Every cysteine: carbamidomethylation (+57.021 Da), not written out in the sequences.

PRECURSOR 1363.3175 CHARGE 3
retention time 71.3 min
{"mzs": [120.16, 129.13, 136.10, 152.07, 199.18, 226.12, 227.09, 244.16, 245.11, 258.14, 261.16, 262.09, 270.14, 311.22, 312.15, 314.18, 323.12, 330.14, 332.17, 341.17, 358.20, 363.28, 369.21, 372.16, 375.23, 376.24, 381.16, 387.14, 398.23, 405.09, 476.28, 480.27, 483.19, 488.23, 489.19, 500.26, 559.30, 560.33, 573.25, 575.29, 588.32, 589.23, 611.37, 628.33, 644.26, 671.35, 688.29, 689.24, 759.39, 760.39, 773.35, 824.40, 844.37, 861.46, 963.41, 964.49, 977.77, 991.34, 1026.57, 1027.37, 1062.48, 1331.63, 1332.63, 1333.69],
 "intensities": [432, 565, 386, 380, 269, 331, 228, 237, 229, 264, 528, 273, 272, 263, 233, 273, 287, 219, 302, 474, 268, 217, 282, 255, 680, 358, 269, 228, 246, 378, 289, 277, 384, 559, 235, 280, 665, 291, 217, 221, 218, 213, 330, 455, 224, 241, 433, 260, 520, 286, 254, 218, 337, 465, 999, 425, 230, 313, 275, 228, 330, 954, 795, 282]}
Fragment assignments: y2 at 261.16; y3 at 375.23; y4 at 488.23; y5 at 559.30; y6 at 688.29; y7 at 759.39; y9 at 963.41; y10 at 1062.48; y13 at 1331.63; b3 at 258.14; b4 at 372.16; b5 at 500.26; b6 at 628.33; b7^2+ at 363.28; b8 at 824.40; b18^2+ at 1026.57; y1-18 at 129.13; y3-17 at 358.20; y6-17 at 671.35; b5-17 at 483.19; Imm-F at 120.16; y4 isotope at 489.19; y5 isotope at 560.33; y7 isotope at 760.39; y9 isotope at 964.49; y13 isotope at 1332.63
Peptide matches:
1) AADNKKPVNSW(kyn)TCEDFLAVDESFQPTAVGFAEALNNK - very low

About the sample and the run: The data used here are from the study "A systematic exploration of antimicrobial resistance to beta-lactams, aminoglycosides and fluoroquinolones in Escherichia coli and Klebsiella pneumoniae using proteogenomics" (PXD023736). The biological source of the sample is Escherichia coli. Conditions of this sample: material: cell pellet; medium: Mueller-Hinton II broth; time: overnight culture. Protease for the digest: trypsin. Setup: Orbitrap Fusion Lumos, HCD. The fragment scans are low resolution (about ±0.5 m/z).